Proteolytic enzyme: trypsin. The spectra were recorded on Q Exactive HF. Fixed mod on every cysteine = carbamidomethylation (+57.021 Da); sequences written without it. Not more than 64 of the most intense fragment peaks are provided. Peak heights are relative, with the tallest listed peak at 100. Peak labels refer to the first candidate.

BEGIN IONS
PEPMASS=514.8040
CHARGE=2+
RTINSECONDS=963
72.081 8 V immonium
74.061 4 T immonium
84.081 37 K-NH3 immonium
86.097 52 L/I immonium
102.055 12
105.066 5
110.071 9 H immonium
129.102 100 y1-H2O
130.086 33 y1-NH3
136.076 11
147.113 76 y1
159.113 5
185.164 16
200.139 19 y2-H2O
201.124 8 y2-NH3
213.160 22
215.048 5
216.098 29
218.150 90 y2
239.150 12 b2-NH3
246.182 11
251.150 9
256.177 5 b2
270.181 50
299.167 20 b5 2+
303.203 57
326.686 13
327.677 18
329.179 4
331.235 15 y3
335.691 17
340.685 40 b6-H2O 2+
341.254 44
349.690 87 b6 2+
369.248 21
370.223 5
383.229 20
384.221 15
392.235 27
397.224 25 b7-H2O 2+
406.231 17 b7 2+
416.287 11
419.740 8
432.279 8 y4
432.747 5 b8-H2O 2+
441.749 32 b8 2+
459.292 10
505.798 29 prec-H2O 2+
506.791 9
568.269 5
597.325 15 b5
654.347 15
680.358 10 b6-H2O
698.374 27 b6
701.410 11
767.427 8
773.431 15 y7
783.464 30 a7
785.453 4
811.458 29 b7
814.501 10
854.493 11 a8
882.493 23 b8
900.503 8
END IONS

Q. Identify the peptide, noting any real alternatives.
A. {"VRFGHTIAK": "secure, 99%"}

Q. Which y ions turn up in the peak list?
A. y1, y2, y3, y4 and y7.

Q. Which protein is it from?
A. Protein disulfide-isomerase (A0A7M7G183), residues 182 to 190.